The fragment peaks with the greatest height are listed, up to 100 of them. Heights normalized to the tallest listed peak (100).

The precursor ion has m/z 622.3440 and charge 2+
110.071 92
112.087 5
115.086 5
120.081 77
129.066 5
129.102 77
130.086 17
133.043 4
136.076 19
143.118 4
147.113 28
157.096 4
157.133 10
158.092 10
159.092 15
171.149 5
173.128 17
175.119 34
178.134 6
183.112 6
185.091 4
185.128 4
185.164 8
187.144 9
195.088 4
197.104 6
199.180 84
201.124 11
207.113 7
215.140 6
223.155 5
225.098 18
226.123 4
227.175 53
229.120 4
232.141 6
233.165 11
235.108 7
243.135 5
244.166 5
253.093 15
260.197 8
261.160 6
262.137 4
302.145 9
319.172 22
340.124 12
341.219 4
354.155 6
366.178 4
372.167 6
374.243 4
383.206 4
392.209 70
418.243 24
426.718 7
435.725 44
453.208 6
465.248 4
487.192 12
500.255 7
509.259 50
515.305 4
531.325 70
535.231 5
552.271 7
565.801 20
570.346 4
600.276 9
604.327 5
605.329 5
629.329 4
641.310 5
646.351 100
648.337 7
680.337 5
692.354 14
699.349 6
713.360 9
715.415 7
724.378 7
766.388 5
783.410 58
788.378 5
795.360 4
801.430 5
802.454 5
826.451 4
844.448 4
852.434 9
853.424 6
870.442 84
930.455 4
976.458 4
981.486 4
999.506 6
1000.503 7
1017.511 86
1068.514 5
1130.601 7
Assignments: 175.119 [y1] | 232.141 [y2] | 319.172 [y3] | 418.243 [y4] | 531.325 [y5] | 646.351 [y6] | 783.410 [y7] | 392.209 [y7^2+] | 870.442 [y8] | 435.725 [y8^2+] | 1017.511 [y9] | 509.259 [y9^2+] | 1130.601 [y10] | 565.801 [y10^2+] | 227.175 [b2] | 374.243 [b3] | 713.360 [b6] | 826.451 [b7] | 158.092 [y1-17] | 302.145 [y3-17] | 629.329 [y6-17] | 766.388 [y7-17] | 383.206 [y7-18^2+] | 852.434 [y8-18] | 426.718 [y8-18^2+] | 999.506 [y9-18] | 500.255 [y9-18^2+] | 199.180 [a2] | 197.104 [internal SH-28] | 201.124 [internal DL-28] | 207.113 [internal FS-28] | 225.098 [internal SH] | 229.120 [internal DL] | 233.165 [internal LF-28] | 235.108 [internal FS] | 253.093 [internal HD] | 261.160 [internal LF] | 340.124 [internal SHD] | 354.155 [internal FSH-18] | 366.178 [internal HDL] | 372.167 [internal FSH] | 453.208 [internal SHDL] | 465.248 [internal HDLV] | 487.192 [internal FSHD] | 110.071 [immonium H] | 112.087 [immonium R-17] | 120.081 [immonium F] | 1000.503 [y9-18 13C]
Interpretation: LLFSHDLVSGR
Assignment confidence: 0.99
Mods: none
Formula: C56H90N16O16
Calculated monoisotopic mass: 1242.6721 Da
Precursor mass error: +1.1 ppm
Intensity explained: 74%

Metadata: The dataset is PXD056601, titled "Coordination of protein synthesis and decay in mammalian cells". The sample analysed here came from Mus musculus. Protein digestion was performed with trypsin. Instrument: Orbitrap Exploris 480, HCD.